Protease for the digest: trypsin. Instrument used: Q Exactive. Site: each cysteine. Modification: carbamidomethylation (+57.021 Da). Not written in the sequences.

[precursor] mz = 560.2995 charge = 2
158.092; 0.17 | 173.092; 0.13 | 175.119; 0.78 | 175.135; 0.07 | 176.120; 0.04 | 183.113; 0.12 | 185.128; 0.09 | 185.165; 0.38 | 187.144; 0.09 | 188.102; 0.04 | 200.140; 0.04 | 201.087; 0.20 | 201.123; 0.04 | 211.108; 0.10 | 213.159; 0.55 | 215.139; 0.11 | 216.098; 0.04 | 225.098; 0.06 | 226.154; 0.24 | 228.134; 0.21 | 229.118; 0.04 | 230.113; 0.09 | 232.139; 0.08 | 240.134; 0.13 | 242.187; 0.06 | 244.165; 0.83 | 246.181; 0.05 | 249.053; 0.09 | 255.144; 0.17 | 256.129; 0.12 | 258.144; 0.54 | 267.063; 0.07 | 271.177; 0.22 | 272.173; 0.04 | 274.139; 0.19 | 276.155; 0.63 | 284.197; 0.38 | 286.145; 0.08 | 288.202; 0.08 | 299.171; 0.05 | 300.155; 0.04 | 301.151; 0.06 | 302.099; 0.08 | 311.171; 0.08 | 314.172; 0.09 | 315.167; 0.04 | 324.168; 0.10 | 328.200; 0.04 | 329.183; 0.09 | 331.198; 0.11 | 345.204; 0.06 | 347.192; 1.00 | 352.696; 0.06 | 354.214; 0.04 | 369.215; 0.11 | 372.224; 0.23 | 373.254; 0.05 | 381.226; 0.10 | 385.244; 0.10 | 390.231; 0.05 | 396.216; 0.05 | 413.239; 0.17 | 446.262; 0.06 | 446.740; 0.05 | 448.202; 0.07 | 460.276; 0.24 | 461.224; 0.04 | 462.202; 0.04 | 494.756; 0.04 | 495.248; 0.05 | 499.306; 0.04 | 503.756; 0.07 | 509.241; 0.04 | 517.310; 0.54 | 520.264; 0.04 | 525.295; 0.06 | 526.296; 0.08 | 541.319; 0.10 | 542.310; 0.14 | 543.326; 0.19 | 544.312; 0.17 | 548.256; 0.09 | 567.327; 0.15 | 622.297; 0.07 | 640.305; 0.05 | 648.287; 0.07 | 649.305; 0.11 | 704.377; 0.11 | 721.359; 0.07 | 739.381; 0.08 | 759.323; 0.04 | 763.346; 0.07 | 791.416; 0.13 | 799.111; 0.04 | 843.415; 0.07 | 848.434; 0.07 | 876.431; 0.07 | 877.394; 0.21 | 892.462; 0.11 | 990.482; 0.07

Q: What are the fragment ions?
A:
244.165 → y2
381.226 → y3
567.327 → y5
704.377 → y6
352.696 → y6++
791.416 → y7
396.216 → y7++
892.462 → y8
446.740 → y8++
503.756 → y9++
228.134 → b2
329.183 → b3
640.305 → b6
739.381 → b7
876.431 → b8
226.154 → y2-H2O
494.756 → y9-H2O++
495.248 → y9-NH3++
211.108 → b2-NH3
311.171 → b3-H2O
622.297 → b6-H2O
721.359 → b7-H2O
200.140 → a2
848.434 → a8

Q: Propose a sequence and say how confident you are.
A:
#1 LNTSHSVHPK - very strong